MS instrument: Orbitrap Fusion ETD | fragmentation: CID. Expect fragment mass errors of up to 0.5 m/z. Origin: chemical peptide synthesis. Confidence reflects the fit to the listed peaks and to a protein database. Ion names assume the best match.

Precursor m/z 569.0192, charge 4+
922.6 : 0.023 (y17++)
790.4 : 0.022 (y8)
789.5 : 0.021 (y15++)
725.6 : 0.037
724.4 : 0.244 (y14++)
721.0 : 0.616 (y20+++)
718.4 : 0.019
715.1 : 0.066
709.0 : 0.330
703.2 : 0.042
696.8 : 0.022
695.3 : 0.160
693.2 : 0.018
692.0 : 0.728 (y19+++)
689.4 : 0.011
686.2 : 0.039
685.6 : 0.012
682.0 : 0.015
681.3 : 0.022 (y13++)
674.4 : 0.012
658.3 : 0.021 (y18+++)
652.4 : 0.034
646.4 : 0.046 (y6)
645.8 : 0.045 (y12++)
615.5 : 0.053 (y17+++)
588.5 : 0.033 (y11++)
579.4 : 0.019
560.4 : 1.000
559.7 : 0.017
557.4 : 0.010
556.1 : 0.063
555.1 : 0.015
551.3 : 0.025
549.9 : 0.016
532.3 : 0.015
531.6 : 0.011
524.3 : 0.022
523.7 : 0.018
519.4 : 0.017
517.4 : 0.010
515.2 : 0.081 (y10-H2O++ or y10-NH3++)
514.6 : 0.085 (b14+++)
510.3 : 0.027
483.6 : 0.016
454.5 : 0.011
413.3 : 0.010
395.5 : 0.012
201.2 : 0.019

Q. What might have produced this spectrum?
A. LSTQHEESADEQKGSEAEGLK
Confidence in the match: 99%

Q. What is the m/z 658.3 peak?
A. That peak, m/z 658.3, is y18+++: the last 18 residues (QHEESADEQKGSEAEGLK), charge 3+.

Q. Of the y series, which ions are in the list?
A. y6, y8, y11, y12, y13, y14, y15, y17, y18, y19 and y20.

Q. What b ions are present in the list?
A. b14.